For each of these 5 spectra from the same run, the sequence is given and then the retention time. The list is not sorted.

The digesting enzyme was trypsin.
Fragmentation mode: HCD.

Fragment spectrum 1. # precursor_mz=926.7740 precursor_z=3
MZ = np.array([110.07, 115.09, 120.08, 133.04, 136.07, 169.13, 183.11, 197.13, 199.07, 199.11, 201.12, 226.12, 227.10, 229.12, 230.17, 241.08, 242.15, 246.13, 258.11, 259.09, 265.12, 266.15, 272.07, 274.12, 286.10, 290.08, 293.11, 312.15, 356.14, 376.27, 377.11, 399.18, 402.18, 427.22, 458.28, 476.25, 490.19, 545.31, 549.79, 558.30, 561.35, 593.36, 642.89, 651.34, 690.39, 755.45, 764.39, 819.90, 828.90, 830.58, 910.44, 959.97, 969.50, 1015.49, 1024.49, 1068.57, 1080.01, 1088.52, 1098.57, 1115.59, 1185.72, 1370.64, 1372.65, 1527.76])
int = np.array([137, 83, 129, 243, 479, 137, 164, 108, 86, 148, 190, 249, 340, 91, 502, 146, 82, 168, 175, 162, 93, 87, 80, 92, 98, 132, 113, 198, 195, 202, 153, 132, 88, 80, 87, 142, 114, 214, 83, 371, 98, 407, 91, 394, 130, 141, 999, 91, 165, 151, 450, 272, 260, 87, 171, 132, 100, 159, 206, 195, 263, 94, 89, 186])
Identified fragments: 133.04 = C(cam) immonium, 136.07 = Y immonium, 183.11 = b2-18, 199.11 = int(EP-28), 201.12 = b2, 227.10 = int(EP), 229.12 = int(EV), 230.17 = tag ion, 242.15 = int(LQ), 246.13 = int(C[+57.0215]L-28), 258.11 = int(QE), 265.12 = int(YE-28), 272.07 = int(EC[+57.0215]-18), 274.12 = int(C[+57.0215]L), 290.08 = int(EC[+57.0215]), 293.11 = int(YE), 312.15 = b3-18, 356.14 = int(EPE), 376.27 = y1, 377.11 = int(SEC[+57.0215]), 402.18 = int(C[+57.0215]LQ), 490.19 = b4, 549.79 = y8-17(2+), 558.30 = y8(2+), 561.35 = y3, 651.34 = y9(2+), 690.39 = y4, 764.39 = y11(2+), 819.90 = y12-18(2+), 828.90 = y12(2+), 910.44 = y13(2+), 959.97 = y14(2+), 1015.49 = y15-18(2+), 1024.49 = y15(2+), 1080.01 = y16-17(2+), 1088.52 = y16(2+), 1098.57 = y8-17, 1115.59 = y8, 1527.76 = y11
Ranked matches: {"LSEC[+57.0215]LQEVYEPEWPGRDEANK[+229.1629]": "near certain"}
Elution time: 32.4 minutes

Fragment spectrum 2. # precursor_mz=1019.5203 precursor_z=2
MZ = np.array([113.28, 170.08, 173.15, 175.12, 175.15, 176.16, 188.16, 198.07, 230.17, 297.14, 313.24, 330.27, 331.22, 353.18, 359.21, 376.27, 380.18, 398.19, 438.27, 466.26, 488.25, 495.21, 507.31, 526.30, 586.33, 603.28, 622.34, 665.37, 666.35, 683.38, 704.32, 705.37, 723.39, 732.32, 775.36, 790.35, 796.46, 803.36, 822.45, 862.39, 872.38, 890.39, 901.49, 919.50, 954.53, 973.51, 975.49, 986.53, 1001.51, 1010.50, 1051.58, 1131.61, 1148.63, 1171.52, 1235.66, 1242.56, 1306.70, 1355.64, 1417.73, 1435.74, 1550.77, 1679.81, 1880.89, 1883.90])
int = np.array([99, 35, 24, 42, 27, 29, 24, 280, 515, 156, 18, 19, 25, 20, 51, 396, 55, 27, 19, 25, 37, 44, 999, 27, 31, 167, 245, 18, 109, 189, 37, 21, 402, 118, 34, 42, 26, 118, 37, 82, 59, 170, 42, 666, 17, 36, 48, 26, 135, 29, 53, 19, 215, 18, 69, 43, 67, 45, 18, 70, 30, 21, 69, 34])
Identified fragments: 175.12 = y1, 230.17 = tag ion, 331.22 = a1, 353.18 = int(ASPP), 359.21 = b1, 466.26 = int(PPSAL), 488.25 = b2, 526.30 = y11(2+), 586.33 = y6, 603.28 = b3, 665.37 = y7-18, 666.35 = y7-17, 683.38 = y7, 704.32 = a4, 732.32 = b4, 775.36 = a5, 796.46 = y8, 803.36 = b5, 862.39 = a6, 872.38 = b6-18, 890.39 = b6, 954.53 = y10, 1010.50 = parent-18(2+), 1051.58 = y11, 1131.61 = y12-17, 1148.63 = y12, 1171.52 = b9, 1235.66 = y13, 1242.56 = b10, 1306.70 = y14, 1355.64 = b11, 1417.73 = y15-18, 1435.74 = y15, 1550.77 = y16, 1679.81 = y17
Ranked matches: {"[+229.1629]-EEDEASPPSALPPGLGSR": "very likely"}
Elution time: 17.6 minutes

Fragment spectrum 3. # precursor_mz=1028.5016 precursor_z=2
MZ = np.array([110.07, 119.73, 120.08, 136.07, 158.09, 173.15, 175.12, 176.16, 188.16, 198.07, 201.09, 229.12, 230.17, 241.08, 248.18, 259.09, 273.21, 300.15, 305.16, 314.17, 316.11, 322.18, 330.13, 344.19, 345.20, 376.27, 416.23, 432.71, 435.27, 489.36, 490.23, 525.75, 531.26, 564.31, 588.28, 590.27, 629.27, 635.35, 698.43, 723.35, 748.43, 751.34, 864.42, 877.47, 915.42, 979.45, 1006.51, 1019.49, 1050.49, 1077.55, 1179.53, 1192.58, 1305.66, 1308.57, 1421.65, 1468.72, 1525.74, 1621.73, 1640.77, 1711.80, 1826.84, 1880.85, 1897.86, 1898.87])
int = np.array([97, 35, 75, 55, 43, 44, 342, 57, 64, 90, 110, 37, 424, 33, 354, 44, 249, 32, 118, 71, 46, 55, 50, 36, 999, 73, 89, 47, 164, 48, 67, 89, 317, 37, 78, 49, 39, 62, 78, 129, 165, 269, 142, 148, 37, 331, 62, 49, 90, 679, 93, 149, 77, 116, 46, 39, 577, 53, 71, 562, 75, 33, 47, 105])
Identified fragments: 120.08 = F immonium, 136.07 = Y immonium, 158.09 = y1-17, 175.12 = y1, 201.09 = int(AE), 229.12 = int(ID), 230.17 = tag ion, 241.08 = int(EE-18), 259.09 = int(EE), 300.15 = int(IDA), 305.16 = y2-17, 314.17 = int(ELA), 316.11 = int(DAE), 322.18 = y2, 330.13 = int(AEE), 345.20 = b1, 416.23 = b2, 435.27 = y3, 531.26 = b3, 564.31 = y4, 588.28 = b4, 635.35 = y5, 723.35 = a5, 748.43 = y6, 751.34 = b5, 864.42 = b6, 877.47 = y7, 979.45 = b7, 1006.51 = y8, 1019.49 = parent-18(2+), 1050.49 = b8, 1077.55 = y9, 1179.53 = b9, 1192.58 = y10, 1305.66 = y11, 1308.57 = b10, 1421.65 = b11, 1468.72 = y12, 1525.74 = y13, 1621.73 = b13, 1640.77 = y14, 1711.80 = y15
Ranked matches: {"[+229.1629]-N[+0.9840]ADGYIDAEELAEIFR": "near certain"}
Elution time: 37.1 minutes

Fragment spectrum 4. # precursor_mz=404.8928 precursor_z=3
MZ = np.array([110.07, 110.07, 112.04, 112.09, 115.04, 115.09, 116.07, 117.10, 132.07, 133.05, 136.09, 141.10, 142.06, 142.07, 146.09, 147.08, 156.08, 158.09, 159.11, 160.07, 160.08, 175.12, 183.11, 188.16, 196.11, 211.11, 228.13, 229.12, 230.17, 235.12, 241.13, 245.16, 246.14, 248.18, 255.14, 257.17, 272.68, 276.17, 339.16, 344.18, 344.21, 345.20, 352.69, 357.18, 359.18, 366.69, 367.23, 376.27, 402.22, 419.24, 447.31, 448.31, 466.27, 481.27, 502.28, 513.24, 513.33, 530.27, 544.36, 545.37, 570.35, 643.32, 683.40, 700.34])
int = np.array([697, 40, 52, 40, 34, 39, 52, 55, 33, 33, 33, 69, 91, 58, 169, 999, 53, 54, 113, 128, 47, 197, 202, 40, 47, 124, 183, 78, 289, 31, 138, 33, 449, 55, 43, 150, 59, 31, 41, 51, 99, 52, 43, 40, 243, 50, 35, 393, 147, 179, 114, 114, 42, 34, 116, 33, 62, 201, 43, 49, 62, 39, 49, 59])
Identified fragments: 110.07 = H immonium, 230.17 = tag ion, 257.17 = y2(2+), 345.20 = b1, 376.27 = y1, 402.22 = b2, 502.28 = a3, 513.24 = b3-17, 513.33 = y2, 530.27 = b3, 570.35 = y3, 643.32 = b4, 683.40 = y4, 700.34 = b5
Ranked matches: {"[+229.1629]-DGQP[+15.9949]GHK[+229.1629]": "very likely"}
Elution time: 6.8 minutes

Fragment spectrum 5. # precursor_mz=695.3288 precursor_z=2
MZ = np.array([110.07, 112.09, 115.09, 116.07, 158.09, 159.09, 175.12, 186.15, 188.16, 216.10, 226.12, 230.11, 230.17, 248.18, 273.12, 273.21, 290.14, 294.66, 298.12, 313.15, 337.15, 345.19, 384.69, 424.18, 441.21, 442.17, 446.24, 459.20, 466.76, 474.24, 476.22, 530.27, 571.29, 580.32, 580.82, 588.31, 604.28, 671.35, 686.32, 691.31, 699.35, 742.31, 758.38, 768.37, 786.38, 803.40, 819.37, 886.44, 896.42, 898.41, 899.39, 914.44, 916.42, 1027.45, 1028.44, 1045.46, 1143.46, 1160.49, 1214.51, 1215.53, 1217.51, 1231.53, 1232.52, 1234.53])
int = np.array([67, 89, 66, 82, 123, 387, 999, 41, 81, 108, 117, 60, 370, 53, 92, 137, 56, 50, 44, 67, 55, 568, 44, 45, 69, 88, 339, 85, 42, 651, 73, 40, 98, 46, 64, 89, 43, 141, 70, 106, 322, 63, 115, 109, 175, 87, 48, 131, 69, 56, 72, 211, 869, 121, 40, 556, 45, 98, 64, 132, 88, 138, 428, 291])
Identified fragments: 112.09 = R-17 immonium, 158.09 = y1-17, 159.09 = W immonium, 175.12 = y1, 216.10 = int(QS), 226.12 = int(PQ), 230.17 = tag ion, 273.12 = y2-17, 290.14 = y2, 313.15 = int(PQS), 345.19 = b1, 441.21 = int(PQSQ), 446.24 = a2, 459.20 = y3-17, 474.24 = b2, 476.22 = y3, 571.29 = b3, 604.28 = y4, 671.35 = a4, 686.32 = parent-18(2+), 691.31 = y5, 699.35 = b4, 742.31 = int(PQSQWD), 758.38 = a5, 768.37 = b5-18, 786.38 = b5, 819.37 = y6, 886.44 = a6, 896.42 = b6-18, 898.41 = y7-18, 899.39 = y7-17, 914.44 = b6, 916.42 = y7, 1027.45 = y8-18, 1028.44 = y8-17, 1045.46 = y8, 1215.53 = b8
Ranked matches: {"[+229.1629]-DEPQSQWDR": "near certain"}
Elution time: 12.1 minutes